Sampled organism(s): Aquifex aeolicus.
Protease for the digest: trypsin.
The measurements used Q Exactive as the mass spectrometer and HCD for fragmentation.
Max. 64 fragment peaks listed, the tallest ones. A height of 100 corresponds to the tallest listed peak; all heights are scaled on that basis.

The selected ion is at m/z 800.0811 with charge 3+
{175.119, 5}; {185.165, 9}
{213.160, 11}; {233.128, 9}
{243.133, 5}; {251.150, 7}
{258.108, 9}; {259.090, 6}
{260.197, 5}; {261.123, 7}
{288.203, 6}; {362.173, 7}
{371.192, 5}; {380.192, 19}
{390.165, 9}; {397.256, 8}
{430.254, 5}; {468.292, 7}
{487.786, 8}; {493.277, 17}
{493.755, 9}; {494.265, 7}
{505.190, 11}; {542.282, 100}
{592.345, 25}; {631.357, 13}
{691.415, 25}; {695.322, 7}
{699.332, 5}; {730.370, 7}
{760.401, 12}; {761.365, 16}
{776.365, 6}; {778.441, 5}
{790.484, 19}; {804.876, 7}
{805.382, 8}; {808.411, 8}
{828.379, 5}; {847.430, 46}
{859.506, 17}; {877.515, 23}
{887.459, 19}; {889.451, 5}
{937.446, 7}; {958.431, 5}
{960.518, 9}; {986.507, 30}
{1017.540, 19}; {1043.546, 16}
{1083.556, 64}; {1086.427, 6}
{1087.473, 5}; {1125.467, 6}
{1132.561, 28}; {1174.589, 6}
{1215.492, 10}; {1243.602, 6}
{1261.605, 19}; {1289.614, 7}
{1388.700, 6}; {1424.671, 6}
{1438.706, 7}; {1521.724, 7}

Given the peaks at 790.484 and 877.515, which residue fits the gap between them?
Delta = 87.031; match: serine (S) (residue mass 87.032).

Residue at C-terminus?
That is lysine (K).

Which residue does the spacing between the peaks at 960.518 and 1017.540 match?
The observed gap, 57.022, agrees with the residue mass of glycine (G), 57.021.

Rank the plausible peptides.
LEHLVVVSPYEDGLSEYAHIK
Confidence: 0.99

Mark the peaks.
185.165 internal-LV-CO, 213.160 internal-LV, 233.128 internal-PY-CO, 243.133 b2, 251.150 internal-HL, 260.197 y2, 261.123 internal-PY, 380.192 b3, 390.165 internal-PYE, 397.256 y3, 430.254 b8-H2O++, 468.292 y4, 487.786 b9++, 493.277 b4, 505.190 internal-PYED, 592.345 b5, 631.357 y5, 691.415 b6, 760.401 y6, 761.365 y13++, 790.484 b7, 804.876 y14++, 805.382 y14++ M+1, 847.430 y7, 859.506 b8-H2O, 877.515 b8, 960.518 y8, 1017.540 y9, 1132.561 y10, 1243.602 y11-H2O, 1261.605 y11, 1424.671 y12, 1438.706 b13, 1521.724 y13
Likely interfering peptide: GAELQAEEEEEVPPIEEEIEK [z=3] - 258.108 b3, 371.192 b4, 699.332 b7, 776.365 y6, 828.379 b8, 889.451 y7, 986.507 y8, 1083.556 y9